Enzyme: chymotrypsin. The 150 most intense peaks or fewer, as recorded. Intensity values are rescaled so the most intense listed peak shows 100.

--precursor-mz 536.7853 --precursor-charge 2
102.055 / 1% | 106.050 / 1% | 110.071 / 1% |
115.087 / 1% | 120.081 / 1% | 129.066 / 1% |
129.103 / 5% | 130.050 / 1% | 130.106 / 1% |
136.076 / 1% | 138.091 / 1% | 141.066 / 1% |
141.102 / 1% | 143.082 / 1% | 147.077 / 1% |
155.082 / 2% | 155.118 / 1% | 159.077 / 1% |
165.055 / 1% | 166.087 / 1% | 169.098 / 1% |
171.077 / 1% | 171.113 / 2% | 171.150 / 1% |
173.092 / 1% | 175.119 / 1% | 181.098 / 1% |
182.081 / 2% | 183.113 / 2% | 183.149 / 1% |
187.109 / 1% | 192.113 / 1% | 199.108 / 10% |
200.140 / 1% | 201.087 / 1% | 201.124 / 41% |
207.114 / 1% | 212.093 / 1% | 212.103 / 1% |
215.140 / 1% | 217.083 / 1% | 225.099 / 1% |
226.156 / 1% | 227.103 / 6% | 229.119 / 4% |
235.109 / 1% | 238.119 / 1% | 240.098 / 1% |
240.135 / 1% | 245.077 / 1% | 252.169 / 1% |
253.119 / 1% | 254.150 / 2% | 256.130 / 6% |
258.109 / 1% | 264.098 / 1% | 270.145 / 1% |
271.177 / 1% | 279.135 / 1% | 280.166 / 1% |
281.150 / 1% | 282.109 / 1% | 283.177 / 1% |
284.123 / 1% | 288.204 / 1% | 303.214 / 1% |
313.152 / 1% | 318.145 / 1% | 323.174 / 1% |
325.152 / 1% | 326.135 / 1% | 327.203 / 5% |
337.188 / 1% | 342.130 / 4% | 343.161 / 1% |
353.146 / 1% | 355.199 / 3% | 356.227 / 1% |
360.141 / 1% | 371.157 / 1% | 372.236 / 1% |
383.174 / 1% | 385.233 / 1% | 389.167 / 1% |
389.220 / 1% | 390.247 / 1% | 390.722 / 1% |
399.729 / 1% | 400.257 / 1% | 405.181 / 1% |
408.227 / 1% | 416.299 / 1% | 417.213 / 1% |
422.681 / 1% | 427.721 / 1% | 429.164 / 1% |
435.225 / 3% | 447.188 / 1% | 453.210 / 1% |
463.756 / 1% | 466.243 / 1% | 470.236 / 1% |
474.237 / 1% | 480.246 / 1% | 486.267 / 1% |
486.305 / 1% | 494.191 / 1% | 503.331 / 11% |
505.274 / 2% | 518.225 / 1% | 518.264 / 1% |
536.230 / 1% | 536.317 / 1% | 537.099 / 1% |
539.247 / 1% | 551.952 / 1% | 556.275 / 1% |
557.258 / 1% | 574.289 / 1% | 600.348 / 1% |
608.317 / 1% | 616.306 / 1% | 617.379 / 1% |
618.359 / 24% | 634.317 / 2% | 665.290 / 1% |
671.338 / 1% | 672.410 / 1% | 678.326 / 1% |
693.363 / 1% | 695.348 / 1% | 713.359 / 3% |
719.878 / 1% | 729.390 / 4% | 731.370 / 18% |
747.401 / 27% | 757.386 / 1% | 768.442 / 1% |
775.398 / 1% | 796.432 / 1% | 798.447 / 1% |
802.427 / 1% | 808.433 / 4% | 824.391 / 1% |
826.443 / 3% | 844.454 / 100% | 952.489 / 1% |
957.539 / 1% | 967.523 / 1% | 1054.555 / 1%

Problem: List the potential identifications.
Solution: DLPEDSKRL (0.99)

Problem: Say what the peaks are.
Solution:
288.204 y2
416.299 y3
503.331 y4
252.169 y4^2
618.359 y5
747.401 y6
844.454 y7
957.539 y8
229.119 b2
271.177 y2-17
486.305 y4-17
600.348 y5-18
729.390 y6-18
826.443 y7-18
201.124 a2
199.108 internal PE-28
217.083 internal ED-28
227.103 internal PE
245.077 internal ED
342.130 internal PED
372.236 internal SKR
429.164 internal PEDS
557.258 internal PEDSK
713.359 internal PEDSKR
102.055 immonium E

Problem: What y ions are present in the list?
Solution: y2, y3, y4, y5, y6, y7 and y8.

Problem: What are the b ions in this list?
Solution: b2.

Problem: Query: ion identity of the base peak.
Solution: Ion: y7. m/z: 844.454. Corresponds to the last 7 residues (PEDSKRL), charge 1+.

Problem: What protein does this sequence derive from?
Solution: SAP domain-containing protein (CELE_Y53G8AR.6, Q9N3G0), residues 155 to 163.